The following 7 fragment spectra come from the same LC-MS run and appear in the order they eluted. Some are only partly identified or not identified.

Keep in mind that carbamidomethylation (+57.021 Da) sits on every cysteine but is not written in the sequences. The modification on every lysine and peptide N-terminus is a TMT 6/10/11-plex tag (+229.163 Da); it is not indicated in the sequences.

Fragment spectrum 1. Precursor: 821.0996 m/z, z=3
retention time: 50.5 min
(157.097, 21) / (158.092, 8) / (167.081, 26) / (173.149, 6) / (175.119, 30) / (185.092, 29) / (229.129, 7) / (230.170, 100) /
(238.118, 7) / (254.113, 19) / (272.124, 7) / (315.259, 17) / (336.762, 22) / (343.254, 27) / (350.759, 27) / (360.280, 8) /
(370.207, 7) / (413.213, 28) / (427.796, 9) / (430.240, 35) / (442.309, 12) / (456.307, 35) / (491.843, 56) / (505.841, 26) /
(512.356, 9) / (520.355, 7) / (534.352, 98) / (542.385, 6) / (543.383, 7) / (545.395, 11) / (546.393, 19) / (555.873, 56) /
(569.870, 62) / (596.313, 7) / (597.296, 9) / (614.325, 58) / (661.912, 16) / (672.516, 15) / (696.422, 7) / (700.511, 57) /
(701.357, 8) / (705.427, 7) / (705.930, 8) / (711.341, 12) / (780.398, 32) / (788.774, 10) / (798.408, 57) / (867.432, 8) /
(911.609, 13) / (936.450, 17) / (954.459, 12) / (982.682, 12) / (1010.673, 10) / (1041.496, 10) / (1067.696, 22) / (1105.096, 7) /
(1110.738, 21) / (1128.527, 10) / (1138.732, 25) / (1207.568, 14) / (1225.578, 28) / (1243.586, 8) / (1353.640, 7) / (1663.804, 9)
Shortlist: {"LKPGGVGAPSSSS(ph)PSPSPSAR": 0.95}
Precursor mass error: -0.4 ppm; Stretches of unproven order: P3-G4, P9-S10, S12-S13, P16-S17, P18-A20
Fragment annotation:
mz,ion
230.170,tag ion
534.352,b7^2
569.870,b8^2
614.325,y6
700.511,b2
798.408,y8
456.307,b5^2
430.240,y4
780.398,y8-H2O
175.119,y1
185.092,int(PS)
413.213,y4-NH3
1225.578,y13-H3PO4
343.254,b1
350.759,b2^2
167.081,int(PS-H2O)
505.841,b6^2
1138.732,b8
1067.696,b7
157.097,int(GV)
1110.738,a8
254.113,int(PSS-H2O)
315.259,a1
661.912,b10^2
672.516,a2
911.609,b5
982.682,a6
954.459,y10-H3PO4
1010.673,b6
1128.527,y12-H3PO4
1041.496,y11-H3PO4
597.296,y6-NH3
1663.804,y19-H3PO4
427.796,b4^2
867.432,y9-H3PO4
701.357,y7
705.930,b11^2 M+1
158.092,y1-NH3
229.129,y2-NH3
272.124,int(PSS)
705.427,b11^2
1353.640,y15-H3PO4
596.313,y6-H2O
696.422,b11-H2O^2

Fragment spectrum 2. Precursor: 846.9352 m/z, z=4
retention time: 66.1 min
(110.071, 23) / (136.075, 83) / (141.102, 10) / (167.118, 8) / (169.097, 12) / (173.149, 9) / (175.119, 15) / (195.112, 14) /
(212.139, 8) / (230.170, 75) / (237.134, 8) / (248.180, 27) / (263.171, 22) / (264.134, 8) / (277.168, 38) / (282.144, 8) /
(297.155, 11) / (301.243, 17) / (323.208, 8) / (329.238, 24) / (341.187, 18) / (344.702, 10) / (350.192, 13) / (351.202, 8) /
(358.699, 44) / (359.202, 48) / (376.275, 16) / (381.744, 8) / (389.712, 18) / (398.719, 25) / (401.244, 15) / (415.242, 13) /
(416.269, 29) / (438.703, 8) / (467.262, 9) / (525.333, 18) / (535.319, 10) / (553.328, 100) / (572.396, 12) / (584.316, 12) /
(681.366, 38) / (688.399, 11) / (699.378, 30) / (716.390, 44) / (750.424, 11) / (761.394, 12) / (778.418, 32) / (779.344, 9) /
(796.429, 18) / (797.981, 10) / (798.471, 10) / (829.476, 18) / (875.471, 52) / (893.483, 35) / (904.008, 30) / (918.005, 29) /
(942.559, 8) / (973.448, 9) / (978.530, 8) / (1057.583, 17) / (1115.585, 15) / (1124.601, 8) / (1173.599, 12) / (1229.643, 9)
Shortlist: {"VSHYIINSSGPRPPVPPSPAQPPPGVS(ph)PSR picked at isotope +1": 0.80, "VSHYIIN(deam)S(ph)SGPRPPVPPSPAQPPPGVSPSR": 0.10}
Fragment annotation (top candidate):
mz,ion
553.328,b3
136.075,immonium Y
230.170,tag ion
875.471,y9-H3PO4
359.202,y3
358.699,b4^2
716.390,b4
277.168,b3^2
681.366,y7-H3PO4
778.418,y8-H3PO4
416.269,b2
329.238,b1
110.071,immonium H
525.333,a3
829.476,b5
389.712,y8-H3PO4^2
301.243,a1
175.119,y1
1115.585,y23-H3PO4^2
195.112,int(PP)
415.242,b5^2
169.097,int(PA)
584.316,y6-H3PO4
688.399,a4
297.155,int(PAQ)
535.319,b3-H2O
141.102,int(PA-CO)
779.344,y7
973.448,y9
942.559,b6
282.144,int(PPS)
438.703,y8^2
351.202,int(PPGV)
167.118,int(PP-CO)
264.134,int(PPS-H2O)

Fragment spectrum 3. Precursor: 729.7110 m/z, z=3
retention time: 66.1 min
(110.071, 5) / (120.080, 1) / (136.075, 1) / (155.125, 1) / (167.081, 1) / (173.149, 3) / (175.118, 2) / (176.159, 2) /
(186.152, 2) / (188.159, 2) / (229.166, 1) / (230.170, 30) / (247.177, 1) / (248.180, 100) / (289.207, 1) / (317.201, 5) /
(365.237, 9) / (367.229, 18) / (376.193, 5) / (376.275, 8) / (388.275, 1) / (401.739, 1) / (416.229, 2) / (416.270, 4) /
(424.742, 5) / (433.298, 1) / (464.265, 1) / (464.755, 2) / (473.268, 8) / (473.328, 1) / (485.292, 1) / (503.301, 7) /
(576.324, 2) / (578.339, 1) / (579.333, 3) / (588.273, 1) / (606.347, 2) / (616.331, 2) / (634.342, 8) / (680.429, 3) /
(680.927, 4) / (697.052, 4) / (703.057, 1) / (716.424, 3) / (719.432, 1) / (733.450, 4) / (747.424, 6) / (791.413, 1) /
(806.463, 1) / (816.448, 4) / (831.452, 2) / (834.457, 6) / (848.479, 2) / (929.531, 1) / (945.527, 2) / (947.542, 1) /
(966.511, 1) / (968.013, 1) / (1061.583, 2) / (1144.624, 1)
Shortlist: {"SVSMLSLNT(ph)PN(deam)SNRK": 0.90}
Precursor mass error: -2.8 ppm; Stretches of unproven order: S12-R14
Fragment annotation:
mz,ion
230.170,tag ion
367.229,y4^2
473.268,y6^2
634.342,b4
376.275,y1
503.301,b3
747.424,b5
834.457,b6
317.201,b1
424.742,y5^2
697.052,precursor-H3PO4^3
733.450,y4
816.448,b6-H2O
416.270,b2
716.424,y4-NH3
1061.583,b8
945.527,y6
606.347,a4
464.755,y6-NH3^2
616.331,b4-H2O
416.229,y5-NH3^2
848.479,y5
831.452,y5-NH3
464.265,y6-H2O^2
929.531,b7-H2O
947.542,b7
719.432,a5
1144.624,b9-H3PO4
388.275,a2
289.207,a1
485.292,b3-H2O
806.463,a6

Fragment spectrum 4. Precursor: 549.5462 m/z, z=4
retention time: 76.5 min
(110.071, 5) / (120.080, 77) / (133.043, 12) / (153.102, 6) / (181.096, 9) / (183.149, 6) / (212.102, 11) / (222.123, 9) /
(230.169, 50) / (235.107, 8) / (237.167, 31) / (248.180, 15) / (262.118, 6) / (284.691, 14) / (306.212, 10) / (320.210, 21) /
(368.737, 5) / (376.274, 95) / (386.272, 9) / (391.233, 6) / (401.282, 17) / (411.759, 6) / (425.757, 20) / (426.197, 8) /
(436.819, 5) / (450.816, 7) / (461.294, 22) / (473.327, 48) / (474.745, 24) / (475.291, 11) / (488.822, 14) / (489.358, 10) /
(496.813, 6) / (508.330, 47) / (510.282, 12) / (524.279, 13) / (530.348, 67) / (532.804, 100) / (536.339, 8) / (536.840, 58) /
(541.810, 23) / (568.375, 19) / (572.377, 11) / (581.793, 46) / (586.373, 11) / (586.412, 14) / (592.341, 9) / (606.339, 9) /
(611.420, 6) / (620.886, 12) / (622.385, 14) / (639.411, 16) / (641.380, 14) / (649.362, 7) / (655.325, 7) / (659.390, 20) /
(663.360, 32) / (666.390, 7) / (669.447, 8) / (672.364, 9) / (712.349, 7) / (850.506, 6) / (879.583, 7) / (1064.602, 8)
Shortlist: {"RIS(ph)APNVDFNLEGPK": 0.99}
Precursor mass error: +0.2 ppm; Stretches of unproven order: I2-N6
Fragment annotation:
mz,ion
532.804,b8-H3PO4^2
376.274,y1
120.080,immonium F
530.348,y3
230.169,tag ion
473.327,y2
581.793,b8^2
663.360,b10-H3PO4^2
237.167,y2^2
474.745,b6^2
320.210,b4-H3PO4^2
659.390,y4
425.757,b6-H3PO4^2
568.375,b3-H3PO4
639.411,b4-H3PO4
284.691,b3-H3PO4^2
641.380,y4-H2O
524.279,b7^2
212.102,int(PN)
475.291,b7-H3PO4^2
606.339,b9-H3PO4^2
386.272,b1
672.364,y10-H2O^2
426.197,int(PNVD)
1064.602,b8-H3PO4
712.349,b10^2
655.325,b9^2
850.506,b6-H3PO4
262.118,int(FN)
368.737,b5-H3PO4^2

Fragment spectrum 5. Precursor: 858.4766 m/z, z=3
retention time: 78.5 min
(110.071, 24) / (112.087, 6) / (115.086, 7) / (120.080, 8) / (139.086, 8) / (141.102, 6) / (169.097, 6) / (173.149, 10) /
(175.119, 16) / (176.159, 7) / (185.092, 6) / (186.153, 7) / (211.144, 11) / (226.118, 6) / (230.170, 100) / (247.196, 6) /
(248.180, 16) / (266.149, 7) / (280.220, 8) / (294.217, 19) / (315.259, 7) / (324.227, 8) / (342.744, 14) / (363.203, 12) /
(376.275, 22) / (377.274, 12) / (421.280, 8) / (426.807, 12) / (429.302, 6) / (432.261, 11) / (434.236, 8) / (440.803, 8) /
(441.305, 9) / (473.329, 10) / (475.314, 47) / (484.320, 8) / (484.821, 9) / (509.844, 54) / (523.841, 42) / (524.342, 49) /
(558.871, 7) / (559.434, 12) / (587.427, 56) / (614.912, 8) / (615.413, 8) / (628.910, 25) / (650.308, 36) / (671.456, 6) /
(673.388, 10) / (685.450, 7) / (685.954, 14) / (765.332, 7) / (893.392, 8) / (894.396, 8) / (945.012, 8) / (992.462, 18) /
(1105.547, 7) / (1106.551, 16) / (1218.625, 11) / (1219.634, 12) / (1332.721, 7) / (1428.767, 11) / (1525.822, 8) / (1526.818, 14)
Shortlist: {"KPPVS(ph)PPLLLVQDSETTGR picked at isotope +1": 0.99}
Stretches of unproven order: P3-V4, P7-L8, S14-E15, T16-G18
Fragment annotation:
mz,ion
230.170,tag ion
587.427,b1
524.342,b6-H3PO4^2 M+1
475.314,b5-H3PO4^2
523.841,b6-H3PO4^2
650.308,y6
628.910,b8-H3PO4^2
294.217,b1^2
992.462,y9
1106.551,y10 M+1
175.119,y1
1526.818,y14 M+1
685.954,b9-H3PO4^2 M+1
342.744,b2^2
1219.634,y11 M+1
559.434,a1
1428.767,y13
1218.625,y11
441.305,b4^2 M+1
894.396,y8 M+1
440.803,b4^2
893.392,y8
324.227,int(PLL)
421.280,int(PPLL)
1525.822,y14
434.236,y4
1105.547,y10
685.450,b9-H3PO4^2
765.332,y7
112.087,immonium R-NH3

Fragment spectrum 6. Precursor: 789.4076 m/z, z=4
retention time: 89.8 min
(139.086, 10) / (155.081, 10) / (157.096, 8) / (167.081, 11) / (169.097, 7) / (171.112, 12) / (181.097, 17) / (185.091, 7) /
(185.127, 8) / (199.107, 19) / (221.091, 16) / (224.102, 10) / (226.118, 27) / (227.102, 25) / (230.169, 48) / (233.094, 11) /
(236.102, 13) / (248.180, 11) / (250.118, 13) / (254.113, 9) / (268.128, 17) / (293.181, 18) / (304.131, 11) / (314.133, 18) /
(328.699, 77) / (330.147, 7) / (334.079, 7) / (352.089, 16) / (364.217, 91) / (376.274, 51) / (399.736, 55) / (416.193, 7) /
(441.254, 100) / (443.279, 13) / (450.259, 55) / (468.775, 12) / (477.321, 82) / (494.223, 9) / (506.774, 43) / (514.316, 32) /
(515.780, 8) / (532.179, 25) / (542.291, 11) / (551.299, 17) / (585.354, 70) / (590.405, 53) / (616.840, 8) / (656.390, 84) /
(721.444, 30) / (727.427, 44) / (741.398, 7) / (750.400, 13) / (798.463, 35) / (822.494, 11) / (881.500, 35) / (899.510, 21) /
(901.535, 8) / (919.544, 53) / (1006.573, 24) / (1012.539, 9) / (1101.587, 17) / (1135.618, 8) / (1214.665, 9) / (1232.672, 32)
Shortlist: {"AAAAAAAATMALAAPS(ph)SP(ox)TPESPTMLTK picked at isotope +1": 0.40, "AAAAAAAATMALAAP(ox)S(ph)SPTPESPTMLTK picked at isotope +1": 0.40, "AAAAAAAATM(ox)ALAAPS(ph)SPTPESPTMLTK picked at isotope +1": 0.15}
Same sequence; the site is what is uncertain.
Fragment annotation (top candidate):
mz,ion
656.390,b6
477.321,y2
585.354,b5
919.544,y6
590.405,y3
376.274,y1
230.169,tag ion
727.427,b7
798.463,b8
881.500,b9-H2O
514.316,b4
1232.672,y9
721.444,y4
227.102,int(PE)
1006.573,y7
899.510,b9
199.107,int(TP)
314.133,int(PES)
181.097,int(TP-H2O)
1101.587,b11
352.089,int(PS(ph)S)
443.279,b3
171.112,int(TP-CO)
822.494,y5
304.131,int(ATM)
233.094,int(TM)
167.081,int(SP-H2O)
1214.665,b12
1012.539,b10-H2O
157.096,int(SP-CO)
1135.618,y8
616.840,y9^2
901.535,y6-H2O
185.127,int(AL)
185.091,int(SP)
169.097,int(AP)
334.079,int(PS(ph)S-H2O)
330.147,int(PTM)

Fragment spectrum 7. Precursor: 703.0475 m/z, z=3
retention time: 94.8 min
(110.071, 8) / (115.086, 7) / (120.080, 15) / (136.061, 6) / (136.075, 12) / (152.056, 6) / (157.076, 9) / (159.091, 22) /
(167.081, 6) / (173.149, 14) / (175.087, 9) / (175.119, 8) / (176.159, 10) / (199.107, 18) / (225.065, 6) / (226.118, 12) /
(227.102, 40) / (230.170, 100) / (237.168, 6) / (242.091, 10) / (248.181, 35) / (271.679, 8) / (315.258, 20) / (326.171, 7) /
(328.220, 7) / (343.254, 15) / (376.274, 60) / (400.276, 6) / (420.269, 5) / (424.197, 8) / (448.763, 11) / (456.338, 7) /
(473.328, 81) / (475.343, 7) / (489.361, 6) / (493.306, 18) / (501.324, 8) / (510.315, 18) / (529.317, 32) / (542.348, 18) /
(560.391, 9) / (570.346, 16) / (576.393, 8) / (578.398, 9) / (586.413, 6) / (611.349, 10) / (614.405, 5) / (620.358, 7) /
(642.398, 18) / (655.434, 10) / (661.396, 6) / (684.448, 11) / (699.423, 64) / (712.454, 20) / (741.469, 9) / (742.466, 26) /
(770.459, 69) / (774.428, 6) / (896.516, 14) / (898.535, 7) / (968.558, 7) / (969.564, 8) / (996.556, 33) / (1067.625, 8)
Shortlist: no reliable match

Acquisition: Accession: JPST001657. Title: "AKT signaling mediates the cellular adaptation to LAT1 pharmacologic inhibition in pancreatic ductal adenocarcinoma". The sample was prepared from Homo sapiens. Digestion was done with trypsin. The spectra were recorded on Q Exactive.